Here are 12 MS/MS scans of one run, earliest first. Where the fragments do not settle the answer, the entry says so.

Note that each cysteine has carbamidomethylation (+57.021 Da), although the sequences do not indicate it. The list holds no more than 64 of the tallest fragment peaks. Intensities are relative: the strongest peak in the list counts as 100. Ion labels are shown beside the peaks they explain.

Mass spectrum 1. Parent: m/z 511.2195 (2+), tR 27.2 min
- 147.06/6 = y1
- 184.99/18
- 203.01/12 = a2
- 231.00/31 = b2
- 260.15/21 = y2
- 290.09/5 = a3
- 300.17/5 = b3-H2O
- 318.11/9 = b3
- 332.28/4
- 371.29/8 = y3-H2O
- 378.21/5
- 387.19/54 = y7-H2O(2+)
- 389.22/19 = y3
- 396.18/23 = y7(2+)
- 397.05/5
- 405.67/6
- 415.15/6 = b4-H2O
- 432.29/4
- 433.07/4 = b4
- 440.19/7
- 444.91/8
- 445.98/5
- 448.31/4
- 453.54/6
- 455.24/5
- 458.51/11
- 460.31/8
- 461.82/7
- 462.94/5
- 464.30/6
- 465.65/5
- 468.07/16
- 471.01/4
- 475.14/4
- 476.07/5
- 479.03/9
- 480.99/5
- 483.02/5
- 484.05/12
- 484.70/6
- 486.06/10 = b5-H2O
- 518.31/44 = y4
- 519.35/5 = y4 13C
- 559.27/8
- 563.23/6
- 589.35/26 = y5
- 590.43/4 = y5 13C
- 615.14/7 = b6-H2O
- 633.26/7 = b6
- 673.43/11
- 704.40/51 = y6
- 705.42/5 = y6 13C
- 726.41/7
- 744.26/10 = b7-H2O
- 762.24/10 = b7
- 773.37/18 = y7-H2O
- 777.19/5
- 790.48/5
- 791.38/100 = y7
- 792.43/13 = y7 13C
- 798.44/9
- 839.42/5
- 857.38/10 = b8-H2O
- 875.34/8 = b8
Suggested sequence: DDSN[+0.9840]AEELK
Certainty: very high
Alternatives: none close
PTMs: deamidation on N4 | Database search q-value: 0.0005

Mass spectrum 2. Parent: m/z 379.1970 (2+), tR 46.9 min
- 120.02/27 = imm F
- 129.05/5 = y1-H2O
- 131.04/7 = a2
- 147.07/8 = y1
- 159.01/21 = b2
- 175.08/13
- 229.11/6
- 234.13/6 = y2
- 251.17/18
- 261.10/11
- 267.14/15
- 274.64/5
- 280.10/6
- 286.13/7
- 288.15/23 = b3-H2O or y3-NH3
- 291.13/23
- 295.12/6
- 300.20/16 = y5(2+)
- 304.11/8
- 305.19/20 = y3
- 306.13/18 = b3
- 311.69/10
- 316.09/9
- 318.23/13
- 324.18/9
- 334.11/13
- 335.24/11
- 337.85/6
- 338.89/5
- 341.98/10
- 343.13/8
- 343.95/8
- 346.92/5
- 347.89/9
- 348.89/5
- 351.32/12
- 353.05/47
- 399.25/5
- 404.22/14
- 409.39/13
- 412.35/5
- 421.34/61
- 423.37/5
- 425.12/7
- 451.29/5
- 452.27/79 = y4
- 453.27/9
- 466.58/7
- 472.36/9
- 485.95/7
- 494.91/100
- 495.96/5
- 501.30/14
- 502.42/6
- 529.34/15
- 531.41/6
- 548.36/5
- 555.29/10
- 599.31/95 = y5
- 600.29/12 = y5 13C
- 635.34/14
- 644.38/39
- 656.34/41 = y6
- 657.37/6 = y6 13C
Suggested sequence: TGFFASK
Certainty: very high
Alternatives: none close
PTMs: none | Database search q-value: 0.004 | Peptide ends: one end was not made by the enzyme

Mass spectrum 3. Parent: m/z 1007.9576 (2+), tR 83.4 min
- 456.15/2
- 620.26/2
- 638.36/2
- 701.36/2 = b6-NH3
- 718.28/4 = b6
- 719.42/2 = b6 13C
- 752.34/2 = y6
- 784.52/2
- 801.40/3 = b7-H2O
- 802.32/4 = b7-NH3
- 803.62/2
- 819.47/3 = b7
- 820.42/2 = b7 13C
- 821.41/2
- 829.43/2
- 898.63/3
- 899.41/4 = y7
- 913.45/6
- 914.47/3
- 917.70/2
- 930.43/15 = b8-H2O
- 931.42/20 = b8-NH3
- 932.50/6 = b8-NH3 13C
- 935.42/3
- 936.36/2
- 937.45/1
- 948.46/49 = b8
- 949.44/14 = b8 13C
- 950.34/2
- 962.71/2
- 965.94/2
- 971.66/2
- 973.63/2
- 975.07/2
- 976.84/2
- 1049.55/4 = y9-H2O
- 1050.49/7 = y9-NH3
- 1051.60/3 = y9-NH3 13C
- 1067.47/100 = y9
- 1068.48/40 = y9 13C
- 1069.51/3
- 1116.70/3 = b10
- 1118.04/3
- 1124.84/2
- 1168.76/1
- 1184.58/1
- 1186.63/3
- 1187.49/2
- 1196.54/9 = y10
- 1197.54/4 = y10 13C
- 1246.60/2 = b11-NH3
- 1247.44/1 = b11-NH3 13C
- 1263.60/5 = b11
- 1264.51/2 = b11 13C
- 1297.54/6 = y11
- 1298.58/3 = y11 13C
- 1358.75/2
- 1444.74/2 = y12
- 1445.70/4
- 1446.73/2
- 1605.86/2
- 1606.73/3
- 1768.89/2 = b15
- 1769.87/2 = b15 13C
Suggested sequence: VTQQNFTEPAFDNLYNN
Certainty: very high
Alternatives: none close
PTMs: none | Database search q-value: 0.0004 | Peptide ends: one end was not made by the enzyme

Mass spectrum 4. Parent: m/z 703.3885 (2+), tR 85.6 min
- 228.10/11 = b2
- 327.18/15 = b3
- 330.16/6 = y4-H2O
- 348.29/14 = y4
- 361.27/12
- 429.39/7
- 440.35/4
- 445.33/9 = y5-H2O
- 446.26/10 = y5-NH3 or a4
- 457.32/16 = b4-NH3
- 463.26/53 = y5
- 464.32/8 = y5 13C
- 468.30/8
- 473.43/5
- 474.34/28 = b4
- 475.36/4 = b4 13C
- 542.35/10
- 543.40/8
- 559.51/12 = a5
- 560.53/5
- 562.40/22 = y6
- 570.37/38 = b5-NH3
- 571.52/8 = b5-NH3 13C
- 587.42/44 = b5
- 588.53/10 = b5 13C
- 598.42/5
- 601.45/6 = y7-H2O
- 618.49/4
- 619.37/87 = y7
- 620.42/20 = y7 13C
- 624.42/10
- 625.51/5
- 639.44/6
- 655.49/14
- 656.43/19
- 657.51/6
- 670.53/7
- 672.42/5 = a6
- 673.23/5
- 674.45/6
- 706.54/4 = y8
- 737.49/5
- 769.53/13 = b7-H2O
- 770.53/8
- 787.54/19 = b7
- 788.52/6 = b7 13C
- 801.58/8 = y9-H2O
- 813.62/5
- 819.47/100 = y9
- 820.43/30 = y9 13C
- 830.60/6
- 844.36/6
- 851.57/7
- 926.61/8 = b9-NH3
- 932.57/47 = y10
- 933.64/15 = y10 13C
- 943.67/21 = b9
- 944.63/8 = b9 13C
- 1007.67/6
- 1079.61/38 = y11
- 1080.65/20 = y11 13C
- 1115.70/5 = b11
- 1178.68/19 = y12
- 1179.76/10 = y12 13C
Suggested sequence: INVFLISGVN[+0.9840]GSGK
Certainty: high
Alternatives: INVFLSIGVN[+0.9840]GSGK (very low)
The order of two neighbouring residues is in doubt.
PTMs: deamidation on N10 | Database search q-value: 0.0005

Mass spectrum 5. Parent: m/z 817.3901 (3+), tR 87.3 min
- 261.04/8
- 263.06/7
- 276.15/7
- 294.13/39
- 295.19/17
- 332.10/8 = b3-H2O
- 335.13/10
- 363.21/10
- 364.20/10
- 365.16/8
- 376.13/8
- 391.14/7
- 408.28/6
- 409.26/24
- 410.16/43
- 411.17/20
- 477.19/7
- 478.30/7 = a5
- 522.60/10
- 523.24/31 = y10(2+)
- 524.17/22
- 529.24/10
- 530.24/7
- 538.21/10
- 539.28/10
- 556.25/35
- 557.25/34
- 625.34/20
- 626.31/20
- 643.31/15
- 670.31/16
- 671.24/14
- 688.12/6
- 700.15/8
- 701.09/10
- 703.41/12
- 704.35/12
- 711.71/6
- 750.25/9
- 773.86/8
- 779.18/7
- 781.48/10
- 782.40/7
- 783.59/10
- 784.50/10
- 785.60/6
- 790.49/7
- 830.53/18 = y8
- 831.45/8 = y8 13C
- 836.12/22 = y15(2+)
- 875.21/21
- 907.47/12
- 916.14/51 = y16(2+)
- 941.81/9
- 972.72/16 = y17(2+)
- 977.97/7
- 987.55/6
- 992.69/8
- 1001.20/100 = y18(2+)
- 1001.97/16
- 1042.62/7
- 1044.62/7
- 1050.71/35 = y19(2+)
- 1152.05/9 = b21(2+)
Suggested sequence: DSFVGLCPFHEDTNPSLSVSLK selected as M+1
Certainty: low
Alternatives: DSFVGLCPFHEDTN[+0.9840]PSLSVSLK (low)
Either deamidation, or the instrument picked a heavier isotope.

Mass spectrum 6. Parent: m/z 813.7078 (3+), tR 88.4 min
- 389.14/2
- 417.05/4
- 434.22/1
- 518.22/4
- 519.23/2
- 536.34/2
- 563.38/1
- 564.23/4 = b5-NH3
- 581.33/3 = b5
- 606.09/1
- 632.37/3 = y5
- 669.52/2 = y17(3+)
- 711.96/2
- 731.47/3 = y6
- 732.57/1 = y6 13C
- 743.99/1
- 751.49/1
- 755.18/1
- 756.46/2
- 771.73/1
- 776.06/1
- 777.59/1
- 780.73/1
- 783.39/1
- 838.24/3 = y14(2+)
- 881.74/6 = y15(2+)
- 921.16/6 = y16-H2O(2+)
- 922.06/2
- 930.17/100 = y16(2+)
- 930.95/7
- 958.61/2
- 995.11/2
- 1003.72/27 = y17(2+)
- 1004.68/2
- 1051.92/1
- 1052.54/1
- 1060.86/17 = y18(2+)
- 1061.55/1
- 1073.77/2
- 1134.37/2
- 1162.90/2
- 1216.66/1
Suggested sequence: NGFN[+0.9840]FPSSTFEHDNLVEINEK
Certainty: low
Alternatives: N[+0.9840]GFNFPSSTFEHDNLVEINEK (low)
The peaks do not settle the modification site.

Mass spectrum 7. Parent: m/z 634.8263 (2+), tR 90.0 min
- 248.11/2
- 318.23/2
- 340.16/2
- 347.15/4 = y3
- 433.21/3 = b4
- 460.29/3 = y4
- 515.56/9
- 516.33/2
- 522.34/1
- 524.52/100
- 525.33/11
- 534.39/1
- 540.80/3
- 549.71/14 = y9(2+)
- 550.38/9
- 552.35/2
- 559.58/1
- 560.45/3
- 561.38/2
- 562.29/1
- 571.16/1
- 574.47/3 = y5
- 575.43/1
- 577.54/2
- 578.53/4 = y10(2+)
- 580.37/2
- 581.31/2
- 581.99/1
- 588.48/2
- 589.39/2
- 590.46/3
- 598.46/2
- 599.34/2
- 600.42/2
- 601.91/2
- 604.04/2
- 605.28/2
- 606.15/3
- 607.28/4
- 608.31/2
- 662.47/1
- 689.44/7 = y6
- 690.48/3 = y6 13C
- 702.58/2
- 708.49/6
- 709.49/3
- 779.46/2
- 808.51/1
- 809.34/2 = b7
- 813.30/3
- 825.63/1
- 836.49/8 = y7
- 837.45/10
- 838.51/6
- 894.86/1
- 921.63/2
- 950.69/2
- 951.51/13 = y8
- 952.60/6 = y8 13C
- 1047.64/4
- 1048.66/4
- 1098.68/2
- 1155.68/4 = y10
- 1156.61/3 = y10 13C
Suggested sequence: IGFN[+0.9840]FDNLVTK
Certainty: high
Alternatives: none close
PTMs: deamidation on N4 | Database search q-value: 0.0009

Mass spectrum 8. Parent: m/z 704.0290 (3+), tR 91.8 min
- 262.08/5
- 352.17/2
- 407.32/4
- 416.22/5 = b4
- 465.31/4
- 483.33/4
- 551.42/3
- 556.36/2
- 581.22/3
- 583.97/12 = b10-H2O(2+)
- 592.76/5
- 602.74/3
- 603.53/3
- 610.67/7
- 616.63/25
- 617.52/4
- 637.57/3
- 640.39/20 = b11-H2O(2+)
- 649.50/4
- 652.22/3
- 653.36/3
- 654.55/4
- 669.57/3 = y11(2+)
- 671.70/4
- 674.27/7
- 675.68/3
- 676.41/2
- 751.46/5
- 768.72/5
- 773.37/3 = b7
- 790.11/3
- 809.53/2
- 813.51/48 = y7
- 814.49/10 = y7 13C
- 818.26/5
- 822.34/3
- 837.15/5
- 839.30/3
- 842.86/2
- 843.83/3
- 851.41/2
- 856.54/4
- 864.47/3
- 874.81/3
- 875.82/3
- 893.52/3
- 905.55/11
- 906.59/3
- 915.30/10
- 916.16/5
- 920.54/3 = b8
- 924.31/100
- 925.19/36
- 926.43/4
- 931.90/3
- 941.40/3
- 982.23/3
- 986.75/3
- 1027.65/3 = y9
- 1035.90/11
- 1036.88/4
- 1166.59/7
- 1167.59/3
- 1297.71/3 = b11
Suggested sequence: TQGEPPYFYTIPQIQSIK
Certainty: high
Alternatives: none close
PTMs: none | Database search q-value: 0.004

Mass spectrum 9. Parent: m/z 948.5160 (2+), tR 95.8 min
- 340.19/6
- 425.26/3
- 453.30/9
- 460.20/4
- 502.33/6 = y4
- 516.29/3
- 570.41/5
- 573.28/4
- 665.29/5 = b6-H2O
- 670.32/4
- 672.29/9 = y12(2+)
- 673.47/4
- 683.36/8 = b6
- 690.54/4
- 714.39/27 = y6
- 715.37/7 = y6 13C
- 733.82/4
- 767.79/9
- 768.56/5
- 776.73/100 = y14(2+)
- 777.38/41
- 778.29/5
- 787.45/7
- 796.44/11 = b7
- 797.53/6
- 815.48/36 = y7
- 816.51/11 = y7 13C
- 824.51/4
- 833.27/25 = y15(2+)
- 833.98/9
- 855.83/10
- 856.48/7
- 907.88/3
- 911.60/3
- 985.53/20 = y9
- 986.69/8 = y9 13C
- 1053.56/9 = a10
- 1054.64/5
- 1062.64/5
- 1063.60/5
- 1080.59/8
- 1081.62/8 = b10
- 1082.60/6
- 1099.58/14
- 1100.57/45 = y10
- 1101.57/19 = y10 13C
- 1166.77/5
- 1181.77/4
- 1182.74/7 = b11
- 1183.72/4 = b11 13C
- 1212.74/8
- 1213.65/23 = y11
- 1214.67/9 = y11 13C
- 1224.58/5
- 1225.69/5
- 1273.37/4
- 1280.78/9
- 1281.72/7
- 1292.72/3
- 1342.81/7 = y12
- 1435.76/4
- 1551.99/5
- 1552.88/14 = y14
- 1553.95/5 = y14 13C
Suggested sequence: TEIPLEIN[+0.9840]GITPDLEIK
Certainty: very high
Alternatives: none close
PTMs: deamidation on N8 | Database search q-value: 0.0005

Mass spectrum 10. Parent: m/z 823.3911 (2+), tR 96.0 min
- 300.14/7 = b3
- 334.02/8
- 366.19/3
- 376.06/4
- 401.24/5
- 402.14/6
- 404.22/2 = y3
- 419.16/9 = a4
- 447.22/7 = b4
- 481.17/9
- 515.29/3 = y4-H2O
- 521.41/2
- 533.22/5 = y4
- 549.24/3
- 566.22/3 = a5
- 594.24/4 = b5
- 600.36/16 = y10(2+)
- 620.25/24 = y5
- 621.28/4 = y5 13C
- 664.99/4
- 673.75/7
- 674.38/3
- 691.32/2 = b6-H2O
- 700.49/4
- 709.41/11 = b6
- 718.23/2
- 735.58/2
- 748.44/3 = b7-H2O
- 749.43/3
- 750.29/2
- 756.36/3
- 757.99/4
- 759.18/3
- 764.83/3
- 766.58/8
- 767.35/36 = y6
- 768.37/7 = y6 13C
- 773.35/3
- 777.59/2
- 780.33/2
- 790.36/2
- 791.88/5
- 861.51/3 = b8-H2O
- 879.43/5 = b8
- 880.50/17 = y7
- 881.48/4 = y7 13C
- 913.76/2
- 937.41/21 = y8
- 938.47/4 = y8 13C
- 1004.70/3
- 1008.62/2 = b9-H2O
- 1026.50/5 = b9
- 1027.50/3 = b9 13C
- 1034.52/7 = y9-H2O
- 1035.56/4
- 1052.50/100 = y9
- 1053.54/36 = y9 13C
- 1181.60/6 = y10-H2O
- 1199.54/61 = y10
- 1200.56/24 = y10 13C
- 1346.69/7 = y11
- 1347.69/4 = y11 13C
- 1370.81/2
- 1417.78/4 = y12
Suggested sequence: IDAFFN[+0.9840]GLFSEQEK
Certainty: very high
Alternatives: none close
PTMs: deamidation on N6 | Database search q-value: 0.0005

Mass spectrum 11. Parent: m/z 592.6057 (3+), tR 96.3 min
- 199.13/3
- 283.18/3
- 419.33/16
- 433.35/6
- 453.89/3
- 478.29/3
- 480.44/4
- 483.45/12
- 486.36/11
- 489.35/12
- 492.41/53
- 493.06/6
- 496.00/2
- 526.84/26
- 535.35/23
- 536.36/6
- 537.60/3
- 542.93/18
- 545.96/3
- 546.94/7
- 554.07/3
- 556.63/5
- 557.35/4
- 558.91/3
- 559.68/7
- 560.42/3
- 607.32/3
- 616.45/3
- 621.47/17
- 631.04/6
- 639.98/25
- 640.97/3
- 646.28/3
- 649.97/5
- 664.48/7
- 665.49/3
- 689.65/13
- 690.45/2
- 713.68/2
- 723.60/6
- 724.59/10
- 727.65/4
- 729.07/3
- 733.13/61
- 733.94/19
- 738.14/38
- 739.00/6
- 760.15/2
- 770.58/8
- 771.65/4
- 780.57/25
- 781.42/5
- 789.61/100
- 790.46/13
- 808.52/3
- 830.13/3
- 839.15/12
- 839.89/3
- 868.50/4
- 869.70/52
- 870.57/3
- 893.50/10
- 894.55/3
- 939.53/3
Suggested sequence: unidentified

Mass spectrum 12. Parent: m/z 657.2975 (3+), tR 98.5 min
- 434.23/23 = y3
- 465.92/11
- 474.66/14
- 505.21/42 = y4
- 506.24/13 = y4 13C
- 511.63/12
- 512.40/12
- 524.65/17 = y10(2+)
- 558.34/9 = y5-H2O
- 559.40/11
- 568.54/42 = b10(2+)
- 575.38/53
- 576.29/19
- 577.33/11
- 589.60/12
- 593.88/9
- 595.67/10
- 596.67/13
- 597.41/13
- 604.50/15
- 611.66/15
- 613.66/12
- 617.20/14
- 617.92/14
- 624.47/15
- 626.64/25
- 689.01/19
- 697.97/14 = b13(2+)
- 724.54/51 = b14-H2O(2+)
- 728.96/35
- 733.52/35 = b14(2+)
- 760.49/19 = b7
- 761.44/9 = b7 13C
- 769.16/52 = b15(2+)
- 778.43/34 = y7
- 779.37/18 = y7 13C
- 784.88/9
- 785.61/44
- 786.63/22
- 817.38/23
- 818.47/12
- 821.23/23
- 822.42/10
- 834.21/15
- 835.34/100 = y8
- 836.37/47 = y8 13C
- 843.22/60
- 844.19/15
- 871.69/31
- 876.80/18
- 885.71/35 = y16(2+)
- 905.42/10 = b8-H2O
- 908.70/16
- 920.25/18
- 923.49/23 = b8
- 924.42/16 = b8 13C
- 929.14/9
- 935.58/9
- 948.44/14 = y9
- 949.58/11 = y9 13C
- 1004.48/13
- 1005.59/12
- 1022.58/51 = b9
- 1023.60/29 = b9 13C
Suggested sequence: SLSDEDLYVIGDSAAMFH
Certainty: very high
Alternatives: none close
PTMs: none | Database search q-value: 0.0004 | Peptide ends: one end was not made by the enzyme

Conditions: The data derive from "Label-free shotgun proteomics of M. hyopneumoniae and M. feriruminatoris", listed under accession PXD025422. Organisms in this study: Mesomycoplasma hyopneumoniae 232 and Mycoplasma feriruminatoris. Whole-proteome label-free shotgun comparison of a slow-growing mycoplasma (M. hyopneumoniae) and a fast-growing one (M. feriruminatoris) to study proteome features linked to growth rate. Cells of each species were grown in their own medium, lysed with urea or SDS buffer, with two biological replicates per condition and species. Protease used: trypsin. Acquisition details: instrument LTQ Orbitrap Velos, fragmentation CID. Fragments were measured at unit resolution, so match them within 0.5 m/z.